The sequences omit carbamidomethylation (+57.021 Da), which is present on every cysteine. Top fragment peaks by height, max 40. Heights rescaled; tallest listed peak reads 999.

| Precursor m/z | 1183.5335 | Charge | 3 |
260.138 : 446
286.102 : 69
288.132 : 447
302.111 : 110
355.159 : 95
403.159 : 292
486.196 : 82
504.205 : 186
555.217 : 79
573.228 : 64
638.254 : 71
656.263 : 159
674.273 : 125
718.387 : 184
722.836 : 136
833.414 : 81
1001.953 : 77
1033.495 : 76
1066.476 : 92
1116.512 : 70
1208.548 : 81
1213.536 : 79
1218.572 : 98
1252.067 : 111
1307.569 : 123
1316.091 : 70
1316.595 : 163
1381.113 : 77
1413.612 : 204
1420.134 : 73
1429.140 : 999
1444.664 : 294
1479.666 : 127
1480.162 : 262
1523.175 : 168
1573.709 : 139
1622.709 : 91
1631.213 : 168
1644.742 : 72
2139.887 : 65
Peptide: TWDTSTPEQSNAVESRDAEPEGQAEDQNMVVK
Conf.: 99%
Theoretical neutral mass: 3547.5645 Da
Mass error: +4.0 ppm
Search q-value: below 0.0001
Species: Sparus aurata
Fragment annotation:
260.14 a2
288.13 b2
302.11 WD internal
355.16 PEQ internal
403.16 b3
486.20 b4-H2O
504.21 b4
573.23 b5-H2O
674.27 b6-H2O
718.39 y6
722.84 y13++
833.41 y7
1001.95 y18++
1033.50 y9
1066.48 y19++
1208.55 y22++
1218.57 y11
1252.07 y23++
1307.57 y24-NH3++
1316.09 y24++
1316.60 y24++ iso1
1420.13 y26-H2O++
1429.14 y26++
1444.66 y13
1479.67 y27++
1480.16 y27++ iso1
1523.18 y28++
1573.71 y14
1622.71 y30-NH3++
1631.21 y30++
1644.74 y15

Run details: The sample under study is from Sparus aurata. Sample details: material: skin mucus; treatment: hypoxia. Proteolytic enzyme: trypsin. Analysis was carried out on Q Exactive.